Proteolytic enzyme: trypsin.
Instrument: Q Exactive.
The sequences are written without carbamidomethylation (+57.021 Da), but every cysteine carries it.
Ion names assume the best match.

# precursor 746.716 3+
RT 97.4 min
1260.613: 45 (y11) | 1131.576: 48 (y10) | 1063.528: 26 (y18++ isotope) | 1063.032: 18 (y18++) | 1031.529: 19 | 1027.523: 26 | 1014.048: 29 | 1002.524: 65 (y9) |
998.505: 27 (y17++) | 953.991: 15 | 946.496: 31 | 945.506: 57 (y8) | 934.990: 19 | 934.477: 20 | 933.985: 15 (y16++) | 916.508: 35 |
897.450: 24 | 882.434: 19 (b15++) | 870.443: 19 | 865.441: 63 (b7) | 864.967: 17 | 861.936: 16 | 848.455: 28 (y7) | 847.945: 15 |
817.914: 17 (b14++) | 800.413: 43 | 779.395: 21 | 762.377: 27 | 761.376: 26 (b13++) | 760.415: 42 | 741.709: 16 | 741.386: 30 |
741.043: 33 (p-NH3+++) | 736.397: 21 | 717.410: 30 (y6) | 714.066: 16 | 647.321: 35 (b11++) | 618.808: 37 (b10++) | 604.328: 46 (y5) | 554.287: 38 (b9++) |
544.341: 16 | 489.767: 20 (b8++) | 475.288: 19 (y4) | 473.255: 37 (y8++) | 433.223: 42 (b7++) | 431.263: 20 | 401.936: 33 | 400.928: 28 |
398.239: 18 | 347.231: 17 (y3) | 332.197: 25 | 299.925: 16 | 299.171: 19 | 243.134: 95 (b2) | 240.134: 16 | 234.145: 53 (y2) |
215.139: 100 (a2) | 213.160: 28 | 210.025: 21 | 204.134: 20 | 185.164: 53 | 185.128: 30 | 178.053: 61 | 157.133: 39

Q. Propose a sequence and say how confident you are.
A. {"LEEKVEHLEEGPMIEQLSK": 0.99}

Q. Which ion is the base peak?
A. The ion at m/z 215.139 is a2, corresponding to the first 2 residues (LE), charge 1+, minus CO.

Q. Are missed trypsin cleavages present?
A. Missed cleavage count: 1; located after K4.

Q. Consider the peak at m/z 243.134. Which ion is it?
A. The peak at m/z 243.134 is assigned to b2, which represents the first 2 residues (LE), charge 1+.